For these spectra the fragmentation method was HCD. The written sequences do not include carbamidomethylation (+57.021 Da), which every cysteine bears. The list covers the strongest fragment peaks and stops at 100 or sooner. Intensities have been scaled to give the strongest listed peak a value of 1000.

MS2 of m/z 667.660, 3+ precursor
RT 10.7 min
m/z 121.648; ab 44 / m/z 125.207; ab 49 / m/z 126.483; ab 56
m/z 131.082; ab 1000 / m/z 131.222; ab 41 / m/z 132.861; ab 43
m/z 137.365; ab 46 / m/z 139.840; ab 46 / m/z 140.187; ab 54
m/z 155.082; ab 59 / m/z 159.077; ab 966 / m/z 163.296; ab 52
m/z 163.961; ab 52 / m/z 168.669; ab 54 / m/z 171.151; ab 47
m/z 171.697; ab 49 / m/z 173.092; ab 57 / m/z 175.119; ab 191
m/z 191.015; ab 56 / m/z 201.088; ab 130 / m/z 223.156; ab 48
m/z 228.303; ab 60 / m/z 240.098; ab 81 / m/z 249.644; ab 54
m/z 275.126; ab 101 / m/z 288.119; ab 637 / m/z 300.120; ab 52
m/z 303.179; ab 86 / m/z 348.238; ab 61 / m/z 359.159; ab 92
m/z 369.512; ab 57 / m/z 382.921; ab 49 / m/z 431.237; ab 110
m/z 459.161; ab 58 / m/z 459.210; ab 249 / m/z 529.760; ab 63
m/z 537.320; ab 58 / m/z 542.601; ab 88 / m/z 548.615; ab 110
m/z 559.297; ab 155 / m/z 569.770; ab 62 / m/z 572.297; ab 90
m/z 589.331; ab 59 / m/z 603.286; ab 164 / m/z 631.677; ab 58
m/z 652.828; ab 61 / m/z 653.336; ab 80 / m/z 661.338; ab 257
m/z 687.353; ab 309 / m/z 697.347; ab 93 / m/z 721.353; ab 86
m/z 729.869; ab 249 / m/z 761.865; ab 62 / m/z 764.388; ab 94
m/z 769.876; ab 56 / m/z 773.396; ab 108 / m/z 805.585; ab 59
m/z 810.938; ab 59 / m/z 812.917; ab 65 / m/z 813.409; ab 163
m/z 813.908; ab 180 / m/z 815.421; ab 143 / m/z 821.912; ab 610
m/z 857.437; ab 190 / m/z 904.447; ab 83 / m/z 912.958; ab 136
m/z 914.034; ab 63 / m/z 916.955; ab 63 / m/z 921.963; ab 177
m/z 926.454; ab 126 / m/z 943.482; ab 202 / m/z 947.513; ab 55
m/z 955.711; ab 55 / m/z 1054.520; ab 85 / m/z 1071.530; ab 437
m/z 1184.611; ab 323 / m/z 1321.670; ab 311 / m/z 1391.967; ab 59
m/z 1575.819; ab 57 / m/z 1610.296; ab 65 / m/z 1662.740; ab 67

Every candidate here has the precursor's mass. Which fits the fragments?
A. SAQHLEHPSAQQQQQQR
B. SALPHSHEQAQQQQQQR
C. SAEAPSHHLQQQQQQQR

SAEAPSHHLQQQQQQQR, choice C.

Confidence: 99%
Annotation:
131.082,a2
159.077,b2
173.092,internal AE-CO
175.119,y1
201.088,internal AE
275.126,internal HH
288.119,b3
303.179,y2
359.159,b4
431.237,y3
459.210,internal PSHH
529.760,b10 2+
559.297,y4
572.297,internal PSHHL
652.828,y10-NH3 2+
661.338,y10 2+
687.353,y5
721.353,y11-NH3 2+
729.869,y11 2+
764.388,y12-H2O 2+
773.396,y12 2+
812.917,y13-H2O 2+
813.409,y13-NH3 2+
813.908,y13-NH3 2+ isotope
815.421,y6
821.912,y13 2+
857.437,y14 2+
912.958,y15-H2O 2+
921.963,y15 2+
926.454,y7-NH3
943.482,y7
1054.520,y8-NH3
1071.530,y8
1184.611,y9
1321.670,y10